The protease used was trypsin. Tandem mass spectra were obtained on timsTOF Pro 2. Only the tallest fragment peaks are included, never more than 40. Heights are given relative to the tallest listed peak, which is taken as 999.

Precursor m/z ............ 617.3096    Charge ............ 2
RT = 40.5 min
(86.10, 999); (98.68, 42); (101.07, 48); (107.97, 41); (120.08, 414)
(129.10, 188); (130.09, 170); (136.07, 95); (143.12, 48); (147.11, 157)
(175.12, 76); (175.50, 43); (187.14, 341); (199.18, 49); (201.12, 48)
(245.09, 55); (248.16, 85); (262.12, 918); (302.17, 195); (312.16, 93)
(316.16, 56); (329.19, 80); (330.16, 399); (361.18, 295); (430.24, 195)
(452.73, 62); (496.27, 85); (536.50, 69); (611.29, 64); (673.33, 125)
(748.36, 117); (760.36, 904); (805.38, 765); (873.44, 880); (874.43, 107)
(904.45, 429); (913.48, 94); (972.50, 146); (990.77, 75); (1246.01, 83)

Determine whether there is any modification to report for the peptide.
None.

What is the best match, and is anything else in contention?
FNVLSNETPGR
ID confidence: highly likely
Close rivals: none in contention

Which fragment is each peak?
y1 = 175.12, y3 = 329.19, y4 = 430.24, y6 = 673.33, y7 = 760.36, y8 = 873.44, y9 = 972.50, b2 = 262.12, b3 = 361.18, b2-NH3 = 245.09, internal LS = 201.12, immonium L/I = 86.10, immonium F = 120.08

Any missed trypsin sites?
There are none.

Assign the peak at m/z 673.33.
m/z 673.33: y6, the last 6 residues (NETPGR), charge 1+.